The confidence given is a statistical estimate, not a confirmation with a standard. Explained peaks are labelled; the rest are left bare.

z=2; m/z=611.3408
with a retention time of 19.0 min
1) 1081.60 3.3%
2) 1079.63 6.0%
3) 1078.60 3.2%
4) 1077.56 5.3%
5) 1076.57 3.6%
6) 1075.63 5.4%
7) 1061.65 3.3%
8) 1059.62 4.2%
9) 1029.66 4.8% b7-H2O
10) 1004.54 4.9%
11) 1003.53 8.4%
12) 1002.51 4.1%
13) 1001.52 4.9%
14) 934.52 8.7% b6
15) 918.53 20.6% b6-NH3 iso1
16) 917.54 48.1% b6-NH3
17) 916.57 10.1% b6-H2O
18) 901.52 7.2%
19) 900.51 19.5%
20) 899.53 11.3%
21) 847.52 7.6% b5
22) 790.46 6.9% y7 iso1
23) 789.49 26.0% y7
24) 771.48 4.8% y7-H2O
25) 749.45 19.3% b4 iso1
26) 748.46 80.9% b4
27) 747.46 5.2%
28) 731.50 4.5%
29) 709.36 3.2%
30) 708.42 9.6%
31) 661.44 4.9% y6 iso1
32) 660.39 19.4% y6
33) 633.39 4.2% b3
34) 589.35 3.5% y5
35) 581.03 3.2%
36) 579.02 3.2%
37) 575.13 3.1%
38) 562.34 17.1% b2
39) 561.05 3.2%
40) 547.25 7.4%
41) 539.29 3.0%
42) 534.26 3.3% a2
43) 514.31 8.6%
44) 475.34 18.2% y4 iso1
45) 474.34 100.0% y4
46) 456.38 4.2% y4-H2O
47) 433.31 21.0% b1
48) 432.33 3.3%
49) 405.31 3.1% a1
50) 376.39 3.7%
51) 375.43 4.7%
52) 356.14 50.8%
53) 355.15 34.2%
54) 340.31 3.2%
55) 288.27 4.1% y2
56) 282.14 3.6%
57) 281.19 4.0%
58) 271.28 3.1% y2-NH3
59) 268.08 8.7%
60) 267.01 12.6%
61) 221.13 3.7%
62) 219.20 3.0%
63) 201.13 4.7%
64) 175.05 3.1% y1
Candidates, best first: {"[iTRAQ8plex]-QEADVSIR": "99%"}
Formula: C44[13C]7H88N15[15N]O18; Calculated mass: 1220.6668 Da; Mass error: +0.2 ppm; Bond coverage: 7 of 7; Precursor neutral mass: 1220.667 Da; Order not fixed by the main ion series: none

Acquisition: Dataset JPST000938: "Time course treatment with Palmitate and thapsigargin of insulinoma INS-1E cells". The sample was prepared from Rattus rattus. The sample: material: INS-1E insulinoma cells; strain: INS-1E. The peptides result from digestion with trypsin. Setup: LTQ Orbitrap Velos, CID. MS2 resolution: low (0.5 m/z tolerance).